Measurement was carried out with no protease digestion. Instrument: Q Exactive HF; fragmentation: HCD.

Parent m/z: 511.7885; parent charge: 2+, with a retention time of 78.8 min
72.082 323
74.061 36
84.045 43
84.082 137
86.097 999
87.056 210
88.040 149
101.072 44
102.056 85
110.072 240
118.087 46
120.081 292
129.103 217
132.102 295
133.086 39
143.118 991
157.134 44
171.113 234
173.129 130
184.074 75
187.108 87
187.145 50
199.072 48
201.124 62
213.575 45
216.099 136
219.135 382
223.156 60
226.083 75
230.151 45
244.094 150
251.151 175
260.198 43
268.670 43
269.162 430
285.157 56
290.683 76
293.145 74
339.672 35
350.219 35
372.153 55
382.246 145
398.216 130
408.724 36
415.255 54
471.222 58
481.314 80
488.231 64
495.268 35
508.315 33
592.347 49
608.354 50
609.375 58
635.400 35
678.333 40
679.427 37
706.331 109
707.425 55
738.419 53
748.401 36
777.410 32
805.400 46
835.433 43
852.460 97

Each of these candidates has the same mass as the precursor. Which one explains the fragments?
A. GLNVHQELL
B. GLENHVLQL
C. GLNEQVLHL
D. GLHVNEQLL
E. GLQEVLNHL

C

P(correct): 99%
Annotated peaks: 72.08: imm(V) | 84.05: imm(E-H2O) | 86.10: imm(L/I) | 87.06: imm(N) | 101.07: imm(Q) | 102.06: imm(E) | 110.07: imm(H) | 132.10: y(1) | 143.12: a(2) | 171.11: b(2) | 216.10: internal NE-CO | 226.08: internal NE-H2O | 244.09: internal NE | 251.15: y(2)-H2O | 269.16: y(2) | 285.16: b(3) | 350.22: internal VLH | 372.15: internal NEQ | 382.25: y(3) | 471.22: internal NEQV | 481.31: y(4) | 592.35: y(5)-NH3 | 609.38: y(5) | 738.42: y(6) | 835.43: y(7)-NH3 | 852.46: y(7)